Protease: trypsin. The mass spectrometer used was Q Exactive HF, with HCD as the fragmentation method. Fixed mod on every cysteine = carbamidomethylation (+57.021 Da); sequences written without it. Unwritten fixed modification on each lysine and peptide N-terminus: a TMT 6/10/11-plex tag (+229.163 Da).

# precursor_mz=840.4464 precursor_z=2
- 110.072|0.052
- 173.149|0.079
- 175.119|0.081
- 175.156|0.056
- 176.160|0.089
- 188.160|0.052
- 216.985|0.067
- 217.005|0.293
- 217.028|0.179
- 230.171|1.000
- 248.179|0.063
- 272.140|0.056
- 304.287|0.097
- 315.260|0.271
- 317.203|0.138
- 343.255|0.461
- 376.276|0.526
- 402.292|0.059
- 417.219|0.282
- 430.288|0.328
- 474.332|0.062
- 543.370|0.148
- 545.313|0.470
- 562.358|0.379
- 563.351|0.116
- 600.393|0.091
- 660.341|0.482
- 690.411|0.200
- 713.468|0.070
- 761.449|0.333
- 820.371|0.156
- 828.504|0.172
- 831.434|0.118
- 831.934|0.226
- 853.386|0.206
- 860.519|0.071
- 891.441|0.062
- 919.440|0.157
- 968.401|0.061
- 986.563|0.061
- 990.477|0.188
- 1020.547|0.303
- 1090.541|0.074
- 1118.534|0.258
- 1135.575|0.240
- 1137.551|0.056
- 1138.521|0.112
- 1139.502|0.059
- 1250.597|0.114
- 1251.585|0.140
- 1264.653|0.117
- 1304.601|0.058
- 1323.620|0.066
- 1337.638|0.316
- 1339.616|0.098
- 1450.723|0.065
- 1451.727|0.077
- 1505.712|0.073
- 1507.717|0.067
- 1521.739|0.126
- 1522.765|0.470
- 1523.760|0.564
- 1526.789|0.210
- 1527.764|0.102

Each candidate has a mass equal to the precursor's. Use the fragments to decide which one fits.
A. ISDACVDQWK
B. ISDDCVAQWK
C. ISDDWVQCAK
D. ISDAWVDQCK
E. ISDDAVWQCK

Chosen: B (ISDDCVAQWK).

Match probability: 0.99
Peak annotations: 230.171 whole tag, 315.260 a1, 343.255 b1, 376.276 y1, 402.292 a2, 430.288 b2, 545.313 b3, 562.358 y2, 660.341 b4, 690.411 y3, 761.449 y4, 820.371 b5, 831.434 p-18^2+, 831.934 p-17^2+, 860.519 y5, 891.441 a6, 919.440 b6, 990.477 b7, 1020.547 y6, 1090.541 a8, 1118.534 b8, 1135.575 y7, 1250.597 y8, 1337.638 y9